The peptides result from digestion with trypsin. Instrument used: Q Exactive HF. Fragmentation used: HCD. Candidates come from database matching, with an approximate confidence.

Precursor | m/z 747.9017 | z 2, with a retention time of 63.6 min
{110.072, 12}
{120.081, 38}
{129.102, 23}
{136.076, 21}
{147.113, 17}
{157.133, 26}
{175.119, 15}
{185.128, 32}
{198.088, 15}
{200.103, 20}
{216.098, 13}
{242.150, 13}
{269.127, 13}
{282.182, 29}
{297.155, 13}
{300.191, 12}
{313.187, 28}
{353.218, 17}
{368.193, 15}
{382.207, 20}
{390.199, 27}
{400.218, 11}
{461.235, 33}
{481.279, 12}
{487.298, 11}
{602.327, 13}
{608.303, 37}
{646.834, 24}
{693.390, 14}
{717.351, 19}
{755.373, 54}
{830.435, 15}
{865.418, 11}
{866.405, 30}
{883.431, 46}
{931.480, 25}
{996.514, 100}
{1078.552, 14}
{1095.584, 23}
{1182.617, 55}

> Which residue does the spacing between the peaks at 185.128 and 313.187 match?
The distance between the peaks is 128.059, which fits the residue mass of glutamine (Q), 128.059.

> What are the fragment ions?
120.081	Imm-F
129.102	y1-H2O
147.113	y1
157.133	a2
185.128	b2
198.088	int(QS-H2O)
200.103	int(AQ)
216.098	int(QS)
242.150	int(IQ)
282.182	int(SVI-H2O)
300.191	int(SVI)
313.187	b3
382.207	b4-H2O
390.199	y3
400.218	b4
461.235	y4
481.279	b5-H2O
608.303	y5
646.834	y11-H2O²⁺
755.373	y6
865.418	y7-H2O
866.405	y7-NH3
883.431	y7
996.514	y8
1078.552	y9-NH3
1095.584	y9
1182.617	y10

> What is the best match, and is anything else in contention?
IAQSVIQFFANEK
ID confidence: 0.99

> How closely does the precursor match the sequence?
Since the calculated m/z is 747.9012, the error works out to +0.7 ppm.

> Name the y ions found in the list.
y1, y3, y4, y5, y6, y7, y8, y9 and y10.

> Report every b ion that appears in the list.
b2, b3 and b4.